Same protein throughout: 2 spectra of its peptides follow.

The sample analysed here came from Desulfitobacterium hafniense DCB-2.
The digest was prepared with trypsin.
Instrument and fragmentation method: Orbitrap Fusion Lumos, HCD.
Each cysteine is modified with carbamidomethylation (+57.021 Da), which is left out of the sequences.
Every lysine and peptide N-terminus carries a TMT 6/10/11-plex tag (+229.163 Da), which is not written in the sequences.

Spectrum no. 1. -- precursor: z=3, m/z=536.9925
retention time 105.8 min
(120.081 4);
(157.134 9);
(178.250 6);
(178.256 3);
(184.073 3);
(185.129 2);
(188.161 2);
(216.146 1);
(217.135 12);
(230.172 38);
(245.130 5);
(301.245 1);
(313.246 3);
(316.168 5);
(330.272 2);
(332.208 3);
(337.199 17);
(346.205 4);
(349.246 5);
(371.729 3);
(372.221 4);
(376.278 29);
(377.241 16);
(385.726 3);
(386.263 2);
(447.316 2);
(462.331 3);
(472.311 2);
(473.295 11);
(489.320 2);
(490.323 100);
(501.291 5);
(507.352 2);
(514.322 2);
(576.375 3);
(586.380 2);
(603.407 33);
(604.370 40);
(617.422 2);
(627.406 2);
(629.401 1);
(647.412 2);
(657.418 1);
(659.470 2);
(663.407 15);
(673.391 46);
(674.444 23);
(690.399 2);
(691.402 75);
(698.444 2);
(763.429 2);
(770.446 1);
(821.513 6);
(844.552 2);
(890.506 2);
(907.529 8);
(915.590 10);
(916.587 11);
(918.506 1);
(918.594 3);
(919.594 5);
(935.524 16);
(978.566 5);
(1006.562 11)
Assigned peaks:
y_1 +K: 376.278
y_3 +IN: 603.407
y_4 +A: 674.444
y_5 +F: 821.513
b_1 +F: 377.241
b_2 +L: 490.323
b_3 +N: 604.370
b_4 +S: 691.402
b_6 +PF: 935.524
b_7 +A: 1006.562
y_2-NH3: 473.295
y_3-NH3: 586.380
y_4-NH3: 657.418
b_2-H2O: 472.311
b_4-H2O: 673.391
b_5-H2O: 770.446
b_6-NH3: 918.506
a_1: 349.246
a_2: 462.331
a_3: 576.375
a_4: 663.407
a_6: 907.529
a_7: 978.566
internal AI-CO: 157.134
internal AI: 185.129
internal PF-CO: 217.135
internal PF: 245.130
internal PFA: 316.168
F immonium: 120.081
tag ion: 230.172
Candidates, best first:
- FLNSPFAINK | 0.99

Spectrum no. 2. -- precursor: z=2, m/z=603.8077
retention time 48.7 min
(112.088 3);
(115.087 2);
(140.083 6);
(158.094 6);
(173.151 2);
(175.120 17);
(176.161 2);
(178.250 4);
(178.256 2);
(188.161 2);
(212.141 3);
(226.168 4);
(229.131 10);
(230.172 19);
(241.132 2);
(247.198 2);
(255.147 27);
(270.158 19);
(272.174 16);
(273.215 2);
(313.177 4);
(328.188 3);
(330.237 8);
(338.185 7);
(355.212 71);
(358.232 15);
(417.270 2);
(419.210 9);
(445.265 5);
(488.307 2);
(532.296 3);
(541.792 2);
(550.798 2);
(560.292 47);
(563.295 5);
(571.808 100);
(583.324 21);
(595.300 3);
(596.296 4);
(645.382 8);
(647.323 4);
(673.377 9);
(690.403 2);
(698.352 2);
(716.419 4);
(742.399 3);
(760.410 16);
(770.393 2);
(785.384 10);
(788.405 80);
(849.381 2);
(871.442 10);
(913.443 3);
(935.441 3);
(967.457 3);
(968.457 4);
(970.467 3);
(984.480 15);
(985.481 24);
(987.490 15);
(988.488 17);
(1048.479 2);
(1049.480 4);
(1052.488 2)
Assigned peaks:
y_1 +R: 175.120
y_2 +P: 272.174
y_3 +M[+15.9949]: 419.210
y_5 +ID: 647.323
y_7 +SD: 849.381
b_1 +Q: 358.232
b_2 +S: 445.265
b_3 +D: 560.292
b_4 +I: 673.377
b_5 +D: 788.405
b_6 +M[+15.9949]: 935.441
y_1-NH3: 158.094
y_2-NH3: 255.147
y_3-CH4SO: 355.212
y_5-CH4SO: 583.324
y_6-CH4SO: 698.352
y_7-CH4SO: 785.384
b_5-H2O: 770.393
b_6-CH4SO: 871.442
a_1: 330.237
a_2: 417.270
a_3: 532.296
a_4: 645.382
a_5: 760.410
precursor-CH4SO^2: 571.808
precursor-NH3^2: 595.300
R-NH3 immonium: 112.088
tag ion: 230.172
Candidates, best first:
- QSDIDM[+15.9949]PR | 0.99

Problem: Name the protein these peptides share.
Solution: HAD superfamily hydrolase-like protein (Dhaf_4177, B8FTU3).

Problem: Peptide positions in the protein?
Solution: QSDIDMPR (315-322), FLNSPFAINK (366-375).

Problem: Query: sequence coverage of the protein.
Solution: They account for 18 of the protein's 719 residues (3%).